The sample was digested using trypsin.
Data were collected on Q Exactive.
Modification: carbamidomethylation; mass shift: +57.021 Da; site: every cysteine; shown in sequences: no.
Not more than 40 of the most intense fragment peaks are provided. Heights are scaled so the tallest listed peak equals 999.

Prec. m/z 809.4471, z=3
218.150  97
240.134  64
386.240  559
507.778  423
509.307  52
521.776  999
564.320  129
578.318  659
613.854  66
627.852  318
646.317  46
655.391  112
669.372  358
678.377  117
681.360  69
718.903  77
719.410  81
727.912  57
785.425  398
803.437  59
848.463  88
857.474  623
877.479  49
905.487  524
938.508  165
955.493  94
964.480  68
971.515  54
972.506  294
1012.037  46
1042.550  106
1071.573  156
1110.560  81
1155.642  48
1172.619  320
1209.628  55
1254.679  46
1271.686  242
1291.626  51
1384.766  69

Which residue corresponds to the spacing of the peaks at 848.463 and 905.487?
The residue matching the gap of 57.024 is glycine (G), residue mass 57.021.

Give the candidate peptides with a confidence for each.
  RIAYTATAGHLVTVDPSSSLPAAK (confidence 0.99)

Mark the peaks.
218.150 -> y2, 240.134 -> internal-PAA, 386.240 -> y4, 521.776 -> b10++, 578.318 -> b11++, 627.852 -> b12++, 669.372 -> b13-H2O++, 678.377 -> b13++, 718.903 -> b14-H2O++, 719.410 -> b14-H2O++ M+1, 727.912 -> b14++, 785.425 -> b15++, 803.437 -> precursor-H2O+++, 848.463 -> b8, 857.474 -> y9, 905.487 -> b9, 955.493 -> b19-H2O++, 972.506 -> y10, 1012.037 -> b20-H2O++, 1042.550 -> b10, 1071.573 -> y11, 1172.619 -> y12, 1271.686 -> y13, 1384.766 -> y14

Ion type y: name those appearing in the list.
y2, y4, y9, y10, y11, y12, y13 and y14.